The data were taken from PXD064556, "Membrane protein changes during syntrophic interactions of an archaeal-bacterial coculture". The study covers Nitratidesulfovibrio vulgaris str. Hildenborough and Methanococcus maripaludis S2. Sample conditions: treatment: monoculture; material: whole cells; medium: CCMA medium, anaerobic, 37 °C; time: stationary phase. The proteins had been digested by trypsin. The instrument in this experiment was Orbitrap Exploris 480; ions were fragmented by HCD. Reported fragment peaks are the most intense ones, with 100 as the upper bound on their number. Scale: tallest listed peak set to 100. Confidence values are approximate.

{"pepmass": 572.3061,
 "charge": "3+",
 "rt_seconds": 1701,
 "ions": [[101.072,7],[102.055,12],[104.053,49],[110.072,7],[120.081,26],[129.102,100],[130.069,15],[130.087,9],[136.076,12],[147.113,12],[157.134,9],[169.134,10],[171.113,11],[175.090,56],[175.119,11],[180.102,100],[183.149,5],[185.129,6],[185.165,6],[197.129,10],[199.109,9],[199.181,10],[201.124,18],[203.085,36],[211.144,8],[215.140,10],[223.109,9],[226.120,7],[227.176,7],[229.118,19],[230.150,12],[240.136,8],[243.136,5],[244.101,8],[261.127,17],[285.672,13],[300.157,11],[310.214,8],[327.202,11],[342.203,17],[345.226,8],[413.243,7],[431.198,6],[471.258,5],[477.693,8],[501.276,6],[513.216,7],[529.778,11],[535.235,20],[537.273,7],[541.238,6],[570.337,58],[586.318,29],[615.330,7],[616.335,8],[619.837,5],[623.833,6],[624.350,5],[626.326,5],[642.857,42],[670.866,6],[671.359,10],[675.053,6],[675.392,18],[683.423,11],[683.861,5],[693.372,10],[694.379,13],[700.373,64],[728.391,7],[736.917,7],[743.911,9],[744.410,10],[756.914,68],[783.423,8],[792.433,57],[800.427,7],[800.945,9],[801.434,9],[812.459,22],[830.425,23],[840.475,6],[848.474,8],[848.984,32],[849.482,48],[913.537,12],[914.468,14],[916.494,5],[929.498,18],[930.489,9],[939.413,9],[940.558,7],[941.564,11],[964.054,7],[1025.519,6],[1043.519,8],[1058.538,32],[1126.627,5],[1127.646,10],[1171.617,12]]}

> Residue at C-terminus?
Lysine, i.e. K.

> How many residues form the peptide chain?
The peptide has 15 residues.

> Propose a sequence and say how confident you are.
MALDLLEVHRGGFEK (confidence 99%)

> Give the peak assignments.
imm(E): 102.055
imm(M): 104.053
imm(H): 110.072
imm(F): 120.081
y(1)-H2O: 129.102
y(2)-NH3(2+): 130.069
y(1)-NH3: 130.087
y(1): 147.113
a(2): 175.090
b(2): 203.085
internal ALD: 300.157
internal LDL: 342.203
internal ALDL: 413.243
b(4): 431.198
y(9)(2+): 529.778
y(5): 537.273
y(10)(2+): 586.318
y(11)(2+): 642.857
y(6): 693.372
y(12)(2+): 700.373
y(13)(2+): 756.914
y(14)-H2O(2+): 783.423
y(14)(2+): 792.433
y(7): 830.425
y(8): 929.498
y(9): 1058.538
y(10): 1171.617
Probably co-isolated: LM(ox)PTKPLVMESVKEIPQLGR, 4+, precursor 571.32. Ions: y(1) 175.119, b(2) 261.127, y(3) 345.226, y(5) 570.337, y(6) 683.423, y(7) 812.459, y(8) 940.558